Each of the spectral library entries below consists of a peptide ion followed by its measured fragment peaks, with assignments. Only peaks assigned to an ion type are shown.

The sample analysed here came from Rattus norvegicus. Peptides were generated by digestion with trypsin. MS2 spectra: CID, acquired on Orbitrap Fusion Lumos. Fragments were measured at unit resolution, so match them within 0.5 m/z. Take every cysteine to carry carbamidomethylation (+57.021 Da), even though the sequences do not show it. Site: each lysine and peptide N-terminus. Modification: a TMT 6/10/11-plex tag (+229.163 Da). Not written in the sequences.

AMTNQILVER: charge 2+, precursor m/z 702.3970
301.3	1954 = b1
432.2	2346 = b2
516.4	1628 = y4
629.2	1674 = b4-H2O
647.4	1617 = b4
693.6	10000 = parent-H2O 2+
775.4	6318 = b5
871.5	2385 = y7
888.5	6597 = b6
972.5	5254 = y8
1001.6	6392 = b7
1100.6	3425 = b8
1103.6	6245 = y9
1229.7	7368 = b9
Chance of being right: 0.99